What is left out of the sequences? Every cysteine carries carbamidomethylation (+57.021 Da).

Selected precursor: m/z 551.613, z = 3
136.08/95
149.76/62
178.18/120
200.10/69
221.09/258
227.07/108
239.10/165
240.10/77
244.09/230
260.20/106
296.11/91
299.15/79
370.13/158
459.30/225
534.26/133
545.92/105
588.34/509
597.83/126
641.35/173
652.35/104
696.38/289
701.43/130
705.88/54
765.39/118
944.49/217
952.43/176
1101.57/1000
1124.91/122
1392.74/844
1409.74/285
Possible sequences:
#1 DQQSHLNELEAQLK (prob. 99%)
Calculated monoisotopic mass: 1651.8166 Da
Backbone bonds with an ion: 8 of 13
Protein match: RE72291p (GM130, Q8IGK8)
Location: 234-247
Protein's organism: Drosophila melanogaster
Measured neutral mass: 1651.817 Da
Explained peaks: 260.20 [y2] | 459.30 [y4] | 588.34 [y5] | 701.43 [y6] | 944.49 [y8] | 597.83 [y10(2+)] | 641.35 [y11(2+)] | 1409.74 [y12] | 244.09 [b2] | 952.43 [b8] | 1392.74 [y12-17] | 696.38 [y12-18(2+)] | 227.07 [b2-17]

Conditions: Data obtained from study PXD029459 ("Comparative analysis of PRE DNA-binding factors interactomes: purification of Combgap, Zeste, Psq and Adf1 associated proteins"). The sample material stems from Drosophila melanogaster. The sample: strain: S2 cells; material: nuclear extract; extract: immunoprecipitation eluate. Proteins were digested with trypsin. Analysis was carried out on Orbitrap Fusion Lumos.